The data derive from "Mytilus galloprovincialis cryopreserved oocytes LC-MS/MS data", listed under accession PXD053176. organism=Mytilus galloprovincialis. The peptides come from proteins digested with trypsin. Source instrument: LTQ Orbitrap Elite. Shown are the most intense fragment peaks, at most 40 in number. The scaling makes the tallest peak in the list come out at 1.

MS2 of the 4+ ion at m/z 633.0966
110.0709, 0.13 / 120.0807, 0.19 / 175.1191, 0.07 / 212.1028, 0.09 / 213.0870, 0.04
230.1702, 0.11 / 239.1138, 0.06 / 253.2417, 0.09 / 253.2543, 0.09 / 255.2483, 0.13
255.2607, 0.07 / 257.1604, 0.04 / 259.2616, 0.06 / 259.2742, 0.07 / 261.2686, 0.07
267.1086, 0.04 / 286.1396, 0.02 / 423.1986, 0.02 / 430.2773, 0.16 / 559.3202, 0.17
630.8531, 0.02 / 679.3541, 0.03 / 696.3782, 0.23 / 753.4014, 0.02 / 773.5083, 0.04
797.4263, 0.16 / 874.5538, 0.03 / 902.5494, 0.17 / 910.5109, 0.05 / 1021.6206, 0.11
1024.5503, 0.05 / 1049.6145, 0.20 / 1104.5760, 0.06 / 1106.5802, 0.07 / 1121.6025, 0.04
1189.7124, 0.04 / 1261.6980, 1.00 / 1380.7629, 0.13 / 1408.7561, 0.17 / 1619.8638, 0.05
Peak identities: y1 +R = 175.1191, y4 +GVV = 430.2773, y5 +E = 559.3202, y6 +H = 696.3782, y7 +T = 797.4263, y8 +I = 910.5109, y9 +N = 1024.5503, y10 +P = 1121.6025, b2 +(tmt)-WK(tmt) = 773.5083, b3 +E = 902.5494, b4 +F = 1049.6145, b6 +PD = 1261.6980, b7 +F = 1408.7561, b9 +PN = 1619.8638, y2-NH3 = 257.1604, y6-NH3 = 679.3541, y10-NH3 = 1104.5760, a3 = 874.5538, a4 = 1021.6206, a7 = 1380.7629, int. PN = 212.1028, int. PD = 213.0870, int. TH = 239.1138, int. HE = 267.1086, int. EGV = 286.1396, int. HEGV = 423.1986, H immonium = 110.0709, F immonium = 120.0807, tag ion = 230.1702
Putative peptide: (tmt)-WK(tmt)EFPDFPNITHEGVVR
Conf.: high
PTMs: a TMT 6/10/11-plex tag on the N-terminus and a TMT 6/10/11-plex tag on K2 | Elemental formula: C113[13C]8H179N27[15N]2O30 | Monoisotopic mass: 2528.3582 Da | Explained intensity: 83% | Bond coverage: 12 of 16 | Protein match: Uncharacterized protein (MGAL_10B072330, A0A8B6F7E2) | Position in protein: 68-84 | Residues the ladder does not order: W1-K2, P5-D6, G14-V16